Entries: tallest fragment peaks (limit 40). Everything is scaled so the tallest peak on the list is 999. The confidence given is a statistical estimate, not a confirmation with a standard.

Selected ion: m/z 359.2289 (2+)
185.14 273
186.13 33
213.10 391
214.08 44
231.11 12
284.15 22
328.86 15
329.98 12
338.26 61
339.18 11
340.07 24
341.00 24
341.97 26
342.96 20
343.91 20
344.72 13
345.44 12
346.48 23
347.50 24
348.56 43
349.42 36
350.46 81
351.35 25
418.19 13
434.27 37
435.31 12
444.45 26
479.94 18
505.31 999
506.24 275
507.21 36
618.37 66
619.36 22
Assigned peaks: {"434.27": "y4+", "505.31": "y5+ +A", "618.37": "y6+ +L", "213.10": "b2+ +VL", "284.15": "b3+ +A", "185.14": "a2+", "350.46": "precursor-H2O++", "435.31": "y4+ 13C", "506.24": "y5+ 13C", "619.36": "y6+ 13C"}
Candidate: VLASSIK, 95%
Error: +0.0 ppm | Bonds covered: 3 of 6 | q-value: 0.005 | Precursor neutral mass: 716.443 Da | Termini: one end was not made by the enzyme | Stretches of unproven order: S4-K7

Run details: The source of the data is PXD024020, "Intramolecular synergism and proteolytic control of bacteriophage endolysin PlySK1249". The study's record names Streptococcus agalactiae FSL S3-026 and Streptococcus dysgalactiae subsp. equisimilis SK1249. The peptides result from digestion with trypsin. Fragment tolerance: 0.5 m/z.